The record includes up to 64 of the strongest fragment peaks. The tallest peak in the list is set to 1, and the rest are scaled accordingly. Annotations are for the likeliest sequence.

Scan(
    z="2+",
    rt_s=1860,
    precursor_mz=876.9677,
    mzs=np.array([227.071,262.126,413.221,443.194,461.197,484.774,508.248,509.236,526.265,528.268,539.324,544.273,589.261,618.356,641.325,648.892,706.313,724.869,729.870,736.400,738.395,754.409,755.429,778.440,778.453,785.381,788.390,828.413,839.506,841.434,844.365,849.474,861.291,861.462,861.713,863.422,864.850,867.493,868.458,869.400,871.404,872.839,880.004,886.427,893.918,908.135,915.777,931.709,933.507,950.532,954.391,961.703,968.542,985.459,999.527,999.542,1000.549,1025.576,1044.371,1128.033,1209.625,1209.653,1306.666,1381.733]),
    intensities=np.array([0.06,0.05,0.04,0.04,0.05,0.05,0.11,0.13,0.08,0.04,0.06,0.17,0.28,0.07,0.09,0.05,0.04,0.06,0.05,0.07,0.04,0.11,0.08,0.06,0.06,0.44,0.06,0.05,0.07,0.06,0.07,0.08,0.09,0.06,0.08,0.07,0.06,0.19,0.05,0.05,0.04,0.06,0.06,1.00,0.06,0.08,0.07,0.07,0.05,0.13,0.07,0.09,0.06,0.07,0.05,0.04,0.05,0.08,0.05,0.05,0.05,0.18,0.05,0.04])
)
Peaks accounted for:
886.427,y_8+
785.381,y_7+
589.261,y_5+
867.493,b_9+
1209.653,y_11+
544.273,b_6+
950.532,b_10-H2O+
754.409,b_8+
641.325,b_7+
526.265,b_6-H2O+
736.400,b_8-H2O+
968.542,b_10+
869.400,y_8-NH3+
1306.666,y_12-NH3+
Sequence: ASVATNPIITPVAQENQ
How sure: 0.90
Formula: C75H125N21O27
Precursor error: +8.8 ppm
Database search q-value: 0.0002
Precursor neutral mass: 1751.921 Da
Residues the ladder does not order: A1-N6, P11-V12, A13-Q17

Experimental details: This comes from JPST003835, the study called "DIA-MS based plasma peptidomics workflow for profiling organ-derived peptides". The sample under study is from Mus musculus. The sample: material: liver; extract: endogenous peptide extract. The peptides were not produced by a protease digestion step. Measured on timsTOF HT.